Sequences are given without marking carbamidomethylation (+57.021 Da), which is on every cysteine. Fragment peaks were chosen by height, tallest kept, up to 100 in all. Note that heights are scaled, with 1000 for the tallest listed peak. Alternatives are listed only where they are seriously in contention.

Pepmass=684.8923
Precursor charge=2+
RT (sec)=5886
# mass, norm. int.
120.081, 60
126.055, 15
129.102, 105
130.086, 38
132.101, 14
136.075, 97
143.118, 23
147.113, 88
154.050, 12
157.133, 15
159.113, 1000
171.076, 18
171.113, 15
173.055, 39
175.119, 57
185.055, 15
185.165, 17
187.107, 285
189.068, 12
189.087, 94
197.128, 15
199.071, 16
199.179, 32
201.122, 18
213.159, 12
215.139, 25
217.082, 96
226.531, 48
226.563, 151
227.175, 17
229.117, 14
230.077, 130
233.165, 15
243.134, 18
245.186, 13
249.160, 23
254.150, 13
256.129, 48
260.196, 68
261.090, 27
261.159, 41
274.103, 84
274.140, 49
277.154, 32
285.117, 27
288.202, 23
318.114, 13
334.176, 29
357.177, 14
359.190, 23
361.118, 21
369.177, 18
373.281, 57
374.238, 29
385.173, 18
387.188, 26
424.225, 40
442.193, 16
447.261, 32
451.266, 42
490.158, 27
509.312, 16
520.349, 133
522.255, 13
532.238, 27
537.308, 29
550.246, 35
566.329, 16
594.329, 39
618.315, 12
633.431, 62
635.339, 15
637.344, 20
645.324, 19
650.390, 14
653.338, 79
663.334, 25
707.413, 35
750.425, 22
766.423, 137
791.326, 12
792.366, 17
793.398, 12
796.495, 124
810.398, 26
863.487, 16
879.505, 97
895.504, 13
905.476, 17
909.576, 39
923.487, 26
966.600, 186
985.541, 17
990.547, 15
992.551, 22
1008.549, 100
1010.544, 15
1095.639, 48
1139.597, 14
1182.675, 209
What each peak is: 159.113: a2, 187.107: b2, 1182.675: y10, 966.600: y8, 520.349: y4, 796.495: y6, 129.102: y1-H2O, 136.075: imm. Y, 217.082: internal-SE, 189.087: internal-SE-CO, 147.113: y1, 274.103: internal-SEG, 260.196: y2, 633.431: y5, 120.081: imm. F, 373.281: y3, 274.140: b3, 256.129: b3-H2O, 1095.639: y9, 261.159: internal-IF, 424.225: internal-YIF, 909.576: y7, 130.086: y1-NH3, 277.154: internal-LY, 199.179: internal-LL-CO, 447.261: internal-GLYI, 334.176: internal-GLY, 537.308: internal-LYIF, 387.188: internal-SEGL, 143.118: internal-GL-CO, 249.160: internal-LY-CO, 385.173: b4-H2O, 227.175: internal-LL, 199.071: internal-SE-H2O, 442.193: b5-H2O, 233.165: internal-IF-CO, 171.113: internal-GL
Suggested sequence: SVSEGLYIFLLK [high]
Monoisotopic mass: 1367.7701 Da | Precursor mass error: -0.0 ppm | Intensity explained: 64% | Source protein: Uncharacterized protein (Ferpe_1343, H9UD27) | Protein positions: 181-192 | Precursor neutral mass: 1367.770 Da | Termini: one end was not made by the enzyme | Order not shown by the fragments: S1-V2

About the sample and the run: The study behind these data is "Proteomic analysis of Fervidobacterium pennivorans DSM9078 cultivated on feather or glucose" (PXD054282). The sample is from Fervidobacterium pennivorans DSM 9078. Recorded for this sample: strain: DSM 9078; genome: CP003260. The digesting enzyme was trypsin. The peptides were measured on Orbitrap Exploris 480.